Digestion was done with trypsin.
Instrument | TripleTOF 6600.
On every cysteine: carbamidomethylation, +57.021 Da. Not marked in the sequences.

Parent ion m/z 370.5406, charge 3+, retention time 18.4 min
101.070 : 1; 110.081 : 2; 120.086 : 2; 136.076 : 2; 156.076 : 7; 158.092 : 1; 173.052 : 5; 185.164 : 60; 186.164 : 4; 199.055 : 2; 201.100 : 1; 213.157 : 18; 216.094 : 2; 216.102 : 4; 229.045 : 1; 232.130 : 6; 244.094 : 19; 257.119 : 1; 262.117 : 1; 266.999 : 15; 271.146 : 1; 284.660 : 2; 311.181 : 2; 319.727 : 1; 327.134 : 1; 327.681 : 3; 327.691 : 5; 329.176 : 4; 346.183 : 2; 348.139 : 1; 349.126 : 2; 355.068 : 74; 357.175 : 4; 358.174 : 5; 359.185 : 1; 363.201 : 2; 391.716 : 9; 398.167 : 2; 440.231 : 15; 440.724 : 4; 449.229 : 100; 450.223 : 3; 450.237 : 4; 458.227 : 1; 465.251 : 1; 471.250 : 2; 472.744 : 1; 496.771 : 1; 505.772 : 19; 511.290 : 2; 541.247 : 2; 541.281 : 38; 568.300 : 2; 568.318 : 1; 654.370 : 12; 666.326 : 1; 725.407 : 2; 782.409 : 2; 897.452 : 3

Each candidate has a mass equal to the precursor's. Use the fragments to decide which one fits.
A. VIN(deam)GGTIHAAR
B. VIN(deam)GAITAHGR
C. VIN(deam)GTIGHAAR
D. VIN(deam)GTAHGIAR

Option B, VIN(deam)GAITAHGR. Totals of matched b and y ions: 8 for A, 13 for B, 9 for C and 8 for D.

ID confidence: 0.99
Fragment matches:
mz,ion
158.092,y1-NH3
173.052,int. N(deam)G
185.164,a2
186.164,a2 M+1
213.157,b2
244.094,int. N(deam)GA
271.146,y5++
327.691,y6++
357.175,int. IN(deam)GA
363.201,y7++
391.716,y8++
440.231,y4
440.724,y9-NH3++
449.229,y9++
496.771,y10-H2O++
505.772,y10++
541.281,y5
654.370,y6
725.407,y7
782.409,y8
897.452,y9